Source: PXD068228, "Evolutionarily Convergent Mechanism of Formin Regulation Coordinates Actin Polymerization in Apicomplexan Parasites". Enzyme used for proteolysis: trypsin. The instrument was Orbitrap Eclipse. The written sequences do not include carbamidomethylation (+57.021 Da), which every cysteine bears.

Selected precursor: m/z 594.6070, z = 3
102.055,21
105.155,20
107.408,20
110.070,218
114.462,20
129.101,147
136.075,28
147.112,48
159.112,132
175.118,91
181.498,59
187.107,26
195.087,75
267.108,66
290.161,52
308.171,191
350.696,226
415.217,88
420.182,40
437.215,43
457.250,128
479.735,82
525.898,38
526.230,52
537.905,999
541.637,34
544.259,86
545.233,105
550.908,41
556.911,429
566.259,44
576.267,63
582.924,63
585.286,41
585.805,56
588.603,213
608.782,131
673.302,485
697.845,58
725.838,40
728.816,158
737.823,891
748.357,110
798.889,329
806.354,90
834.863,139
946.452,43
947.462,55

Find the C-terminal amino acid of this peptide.
Residue: arginine (R).

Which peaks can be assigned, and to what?
102.06 immonium E | 110.07 immonium H | 175.12 y1 | 195.09 int(GH) | 267.11 int(HE) | 290.16 b3-H2O | 308.17 b3 | 350.70 y6²⁺ | 415.22 y7²⁺ | 437.22 b4 | 457.25 y4 | 479.74 y8²⁺ | 537.91 y13³⁺ | 544.26 y9²⁺ | 556.91 y14³⁺ | 566.26 b5 | 588.60 precursor-H2O³⁺ | 608.78 y10²⁺ | 673.30 y11²⁺ | 728.82 y12-H2O²⁺ | 737.82 y12²⁺ | 806.35 y13²⁺ | 834.86 y14²⁺

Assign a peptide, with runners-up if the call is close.
  LGHEEEEEESRPQGR | near certain